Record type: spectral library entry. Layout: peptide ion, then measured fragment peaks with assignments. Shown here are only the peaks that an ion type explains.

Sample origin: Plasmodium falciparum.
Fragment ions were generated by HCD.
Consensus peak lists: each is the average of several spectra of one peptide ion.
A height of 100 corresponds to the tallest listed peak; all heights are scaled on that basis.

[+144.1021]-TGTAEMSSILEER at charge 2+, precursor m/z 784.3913
(145.109;50) [cleaved tag]
(158.093;16) [y1-NH3]
(173.129;6) [int(SI-CO)]
(175.119;83) [y1]
(183.113;5) [int(SI-H2O)]
(201.124;22) [int(SI)]
(215.140;10) [int(LE-CO)]
(218.161;48) [a1]
(243.134;8) [int(LE)]
(246.157;39) [b1]
(259.093;6) [int(EE)]
(286.152;8) [y2-H2O]
(287.135;15) [y2-NH3]
(303.180;9) [b2]
(304.162;100) [y2]
(376.232;17) [a3]
(386.217;59) [b3-H2O]
(404.227;26) [b3]
(416.179;5) [y3-NH3]
(433.205;17) [y3]
(447.269;12) [a4]
(457.254;22) [b4-H2O]
(475.264;40) [b4]
(529.264;10) [y4-NH3]
(546.289;24) [y4]
(576.312;16) [a5]
(586.298;6) [b5-H2O]
(604.307;100) [b5]
(659.377;13) [y5]
(707.354;6) [a6]
(735.347;27) [b6]
(746.406;24) [y6]
(775.387;52) [prec-H2O^2]
(804.370;9) [b7-H2O]
(822.379;13) [b7]
(833.439;60) [y7]
(891.402;30) [b8-H2O]
(909.411;17) [b8]
(964.479;68) [y8]
(994.502;6) [a9]
(1004.485;20) [b9-H2O]
(1022.494;10) [b9]
(1075.515;9) [y9-H2O]
(1093.521;48) [y9]
(1135.583;11) [b10]
(1164.557;42) [y10]
(1264.613;13) [b11]
(1265.615;15) [y11]
(1304.619;6) [y12-H2O]
(1322.626;60) [y12]
(1393.666;5) [b12]
Conf.: 99%